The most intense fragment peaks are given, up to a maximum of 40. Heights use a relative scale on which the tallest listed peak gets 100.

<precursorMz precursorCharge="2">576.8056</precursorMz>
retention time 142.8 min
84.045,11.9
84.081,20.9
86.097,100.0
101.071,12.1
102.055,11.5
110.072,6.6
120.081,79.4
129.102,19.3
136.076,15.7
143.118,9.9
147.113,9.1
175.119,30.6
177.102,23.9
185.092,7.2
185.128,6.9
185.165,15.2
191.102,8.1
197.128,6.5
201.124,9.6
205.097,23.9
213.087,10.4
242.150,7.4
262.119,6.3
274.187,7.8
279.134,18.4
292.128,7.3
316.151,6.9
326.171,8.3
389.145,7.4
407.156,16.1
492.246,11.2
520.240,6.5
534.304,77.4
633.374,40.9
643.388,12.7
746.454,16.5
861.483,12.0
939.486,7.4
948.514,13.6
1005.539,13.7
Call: FGSDIVPYVR 99%
Modifications: none
Molecular formula: C54H81N13O15
Theoretical neutral mass: 1151.5975 Da
Matched intensity: 70%
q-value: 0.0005
Termini: one end was not made by the enzyme
Residues whose order the peaks leave open: P7-Y8
Annotated peaks:
86.097 → immonium L/I
120.081 → immonium F
136.076 → immonium Y
175.119 → y1
177.102 → a2
197.128 → int VP
205.097 → b2
274.187 → y2
292.128 → b3
316.151 → int SDI
389.145 → b4-H2O
407.156 → b4
492.246 → a5
520.240 → b5
534.304 → y4
633.374 → y5
746.454 → y6
861.483 → y7
948.514 → y8
1005.539 → y9

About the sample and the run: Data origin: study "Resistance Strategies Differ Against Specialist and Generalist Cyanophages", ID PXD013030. Digestion: trypsin. Data were collected with HCD fragmentation on Q Exactive.